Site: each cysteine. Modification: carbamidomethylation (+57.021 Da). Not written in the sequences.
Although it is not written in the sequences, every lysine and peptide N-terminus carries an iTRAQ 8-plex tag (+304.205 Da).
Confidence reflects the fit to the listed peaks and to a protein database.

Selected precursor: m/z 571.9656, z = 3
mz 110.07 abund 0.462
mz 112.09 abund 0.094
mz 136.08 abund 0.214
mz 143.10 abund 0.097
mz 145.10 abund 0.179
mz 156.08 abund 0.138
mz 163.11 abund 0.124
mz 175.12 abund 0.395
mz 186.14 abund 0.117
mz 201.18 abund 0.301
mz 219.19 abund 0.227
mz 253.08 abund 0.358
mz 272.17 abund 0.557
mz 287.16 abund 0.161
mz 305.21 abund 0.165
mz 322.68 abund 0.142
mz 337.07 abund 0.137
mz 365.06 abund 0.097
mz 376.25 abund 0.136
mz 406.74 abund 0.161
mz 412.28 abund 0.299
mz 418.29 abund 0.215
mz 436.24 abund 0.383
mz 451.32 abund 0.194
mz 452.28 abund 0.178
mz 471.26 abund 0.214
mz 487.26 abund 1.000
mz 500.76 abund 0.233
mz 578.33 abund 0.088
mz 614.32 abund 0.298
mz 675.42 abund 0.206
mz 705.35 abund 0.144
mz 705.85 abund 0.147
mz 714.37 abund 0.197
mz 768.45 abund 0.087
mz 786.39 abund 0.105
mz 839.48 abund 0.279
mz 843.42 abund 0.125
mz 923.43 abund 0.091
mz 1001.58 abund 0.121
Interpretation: FFDELRDPNTR (near certain)
Theoretical neutral mass: 1712.8789 Da; Precursor error: -2.3 ppm; Share of listed intensity explained: 33%; Bonds covered: 5 of 10
Assigned peaks:
| m/z | ion |
|---|---|
| 175.12 | y1 |
| 487.26 | y4 |
| 436.24 | y7(2+) |
| 500.76 | y8(2+) |
| 452.28 | b1 |
| 714.37 | b3 |
| 843.42 | b4 |
| 614.32 | b7(2+) |
| 112.09 | imm. R-17 |

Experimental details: The sample was prepared from Penaeus vannamei. The digesting enzyme was trypsin. Mass spectrometer: Q Exactive HF.